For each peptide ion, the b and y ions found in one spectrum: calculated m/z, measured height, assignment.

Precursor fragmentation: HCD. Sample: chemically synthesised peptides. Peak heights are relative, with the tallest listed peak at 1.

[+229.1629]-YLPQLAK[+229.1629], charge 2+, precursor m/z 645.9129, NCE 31
785.508; 1.00 y5
506.318; 0.73 b2
393.234; 0.39 b1
898.592; 0.20 y6
447.313; 0.12 y2
376.276; 0.10 y1
560.397; 0.07 y3
844.513; 0.07 b5
449.800; 0.05 y6++
731.429; 0.05 b4
915.550; 0.05 b6
688.456; 0.02 y4

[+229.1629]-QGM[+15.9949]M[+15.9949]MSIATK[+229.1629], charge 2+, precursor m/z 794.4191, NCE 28
358.229; 1.00 b1
376.276; 0.88 y1
548.361; 0.73 y3
477.323; 0.57 y2
748.477; 0.42 y5
661.445; 0.34 y4
415.250; 0.27 b2
879.517; 0.24 y6
562.286; 0.18 b3
1026.552; 0.17 y7
840.362; 0.16 b5
1040.478; 0.15 b7
1212.562; 0.14 b9
1230.609; 0.14 y9
709.321; 0.11 b4

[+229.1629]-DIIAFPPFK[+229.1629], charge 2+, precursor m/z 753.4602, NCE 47
345.197; 1.00 b1
458.281; 0.52 b2
571.365; 0.39 b3
642.402; 0.27 b4
620.397; 0.26 y3
717.450; 0.23 y4
376.276; 0.22 y1
523.344; 0.08 y2
789.471; 0.03 b5

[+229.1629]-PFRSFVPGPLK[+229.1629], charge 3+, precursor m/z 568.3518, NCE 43
376.276; 1.00 y1
740.487; 0.70 y5
643.434; 0.67 y4
489.360; 0.40 y2
586.413; 0.40 y3
432.750; 0.31 b5++
293.710; 0.25 y3++
315.700; 0.21 b3++
359.216; 0.21 b4++
864.493; 0.15 b5
474.291; 0.12 b2
559.321; 0.12 b8++
963.561; 0.12 b6
482.284; 0.10 b6++
370.747; 0.08 y5++
530.811; 0.05 b7++
607.848; 0.04 b9++
1117.636; 0.04 b8
630.393; 0.03 b3
664.390; 0.03 b10++
717.424; 0.03 b4
327.223; 0.02 b1

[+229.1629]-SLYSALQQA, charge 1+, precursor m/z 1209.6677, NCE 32
751.419; 1.00 b5
680.382; 0.82 b4
430.286; 0.76 b2
593.350; 0.71 b3
864.503; 0.54 b6
317.202; 0.45 b1
992.561; 0.25 b7
218.114; 0.06 y2
346.172; 0.04 y3
1120.620; 0.03 b8

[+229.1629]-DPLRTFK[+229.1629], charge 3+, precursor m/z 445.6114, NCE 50
345.197; 1.00 b1
376.276; 0.24 y1
442.250; 0.24 b2
523.344; 0.12 y2
495.819; 0.09 y6++
624.392; 0.09 y3
555.334; 0.07 b3
356.221; 0.03 b4++
390.750; 0.02 y4++